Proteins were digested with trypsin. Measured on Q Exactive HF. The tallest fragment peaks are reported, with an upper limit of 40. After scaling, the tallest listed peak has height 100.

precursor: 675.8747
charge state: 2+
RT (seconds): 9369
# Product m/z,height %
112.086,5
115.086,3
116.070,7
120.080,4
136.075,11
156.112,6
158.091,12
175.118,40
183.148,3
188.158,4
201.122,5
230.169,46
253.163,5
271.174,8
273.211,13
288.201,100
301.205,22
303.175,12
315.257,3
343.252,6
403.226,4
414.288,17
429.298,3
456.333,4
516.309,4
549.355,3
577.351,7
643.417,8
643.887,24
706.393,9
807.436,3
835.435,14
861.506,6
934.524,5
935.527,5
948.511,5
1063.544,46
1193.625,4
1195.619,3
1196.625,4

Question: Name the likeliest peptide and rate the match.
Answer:
1. (tmt)-ALYEELDLR - 0.99

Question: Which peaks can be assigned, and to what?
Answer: [(112.09, "imm(R-NH3)"), (136.08, "imm(Y)"), (158.09, "y1-NH3"), (175.12, "y1"), (230.17, "cleaved tag"), (271.17, "y2-NH3"), (273.21, "a1"), (288.20, "y2"), (301.21, "b1"), (403.23, "y3"), (414.29, "b2"), (516.31, "y4"), (549.36, "a3"), (577.35, "b3"), (706.39, "b4"), (807.44, "a5"), (835.44, "b5"), (948.51, "b6"), (1063.54, "b7")]